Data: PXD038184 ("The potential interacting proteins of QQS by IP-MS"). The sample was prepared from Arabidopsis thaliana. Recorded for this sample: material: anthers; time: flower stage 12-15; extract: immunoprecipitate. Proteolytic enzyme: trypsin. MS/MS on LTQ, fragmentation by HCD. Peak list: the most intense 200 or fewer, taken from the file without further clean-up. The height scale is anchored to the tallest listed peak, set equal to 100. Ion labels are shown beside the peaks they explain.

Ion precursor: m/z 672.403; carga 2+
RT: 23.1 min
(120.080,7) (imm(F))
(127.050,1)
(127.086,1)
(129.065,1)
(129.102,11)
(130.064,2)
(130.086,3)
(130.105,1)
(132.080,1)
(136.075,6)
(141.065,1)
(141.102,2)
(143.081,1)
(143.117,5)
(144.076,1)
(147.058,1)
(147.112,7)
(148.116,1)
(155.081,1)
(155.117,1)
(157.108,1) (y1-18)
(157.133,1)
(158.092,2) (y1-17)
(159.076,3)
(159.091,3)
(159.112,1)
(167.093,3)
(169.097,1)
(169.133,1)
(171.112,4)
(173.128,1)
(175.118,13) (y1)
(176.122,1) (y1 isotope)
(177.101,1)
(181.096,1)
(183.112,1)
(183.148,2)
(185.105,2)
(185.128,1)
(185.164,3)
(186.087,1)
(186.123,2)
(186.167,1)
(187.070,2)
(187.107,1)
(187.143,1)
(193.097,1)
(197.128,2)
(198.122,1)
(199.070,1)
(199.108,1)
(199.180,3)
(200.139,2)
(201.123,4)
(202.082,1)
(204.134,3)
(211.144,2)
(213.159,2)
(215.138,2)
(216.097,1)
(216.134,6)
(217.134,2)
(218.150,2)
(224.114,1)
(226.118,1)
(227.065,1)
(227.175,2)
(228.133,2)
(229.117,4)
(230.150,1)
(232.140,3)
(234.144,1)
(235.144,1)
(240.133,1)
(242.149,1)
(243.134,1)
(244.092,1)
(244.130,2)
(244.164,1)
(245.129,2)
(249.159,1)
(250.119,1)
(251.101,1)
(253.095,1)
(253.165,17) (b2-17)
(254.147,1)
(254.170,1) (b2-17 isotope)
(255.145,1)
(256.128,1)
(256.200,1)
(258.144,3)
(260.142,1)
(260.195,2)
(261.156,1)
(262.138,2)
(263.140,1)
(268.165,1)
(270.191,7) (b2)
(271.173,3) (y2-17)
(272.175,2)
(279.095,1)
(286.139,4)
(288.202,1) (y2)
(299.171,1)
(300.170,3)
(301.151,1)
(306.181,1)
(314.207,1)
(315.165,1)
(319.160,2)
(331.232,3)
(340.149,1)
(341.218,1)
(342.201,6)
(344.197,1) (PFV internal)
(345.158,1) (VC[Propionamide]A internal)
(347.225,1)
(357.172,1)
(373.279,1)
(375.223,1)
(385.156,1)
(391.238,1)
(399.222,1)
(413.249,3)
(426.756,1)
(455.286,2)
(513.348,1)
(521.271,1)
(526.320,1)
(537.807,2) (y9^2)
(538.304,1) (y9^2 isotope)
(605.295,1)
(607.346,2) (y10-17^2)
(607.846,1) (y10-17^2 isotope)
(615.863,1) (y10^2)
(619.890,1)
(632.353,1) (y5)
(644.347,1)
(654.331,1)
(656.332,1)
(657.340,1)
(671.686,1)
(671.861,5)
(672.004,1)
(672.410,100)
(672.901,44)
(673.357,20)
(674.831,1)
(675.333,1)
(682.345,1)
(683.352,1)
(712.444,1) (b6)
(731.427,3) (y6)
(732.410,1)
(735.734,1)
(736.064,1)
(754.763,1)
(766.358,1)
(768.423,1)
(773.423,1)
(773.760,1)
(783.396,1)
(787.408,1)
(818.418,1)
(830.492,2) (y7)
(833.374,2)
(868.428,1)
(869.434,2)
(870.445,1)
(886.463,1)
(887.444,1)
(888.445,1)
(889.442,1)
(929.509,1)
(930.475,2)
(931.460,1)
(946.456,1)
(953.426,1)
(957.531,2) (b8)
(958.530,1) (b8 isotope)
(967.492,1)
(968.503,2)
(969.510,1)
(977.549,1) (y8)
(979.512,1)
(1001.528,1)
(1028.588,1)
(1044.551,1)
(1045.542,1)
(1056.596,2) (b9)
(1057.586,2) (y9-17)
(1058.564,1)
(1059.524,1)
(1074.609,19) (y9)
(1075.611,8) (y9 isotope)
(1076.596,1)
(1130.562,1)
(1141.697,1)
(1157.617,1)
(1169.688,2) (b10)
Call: IRPFVVC[Propionamide]AVLR
Confidence in the match: leaning, 75%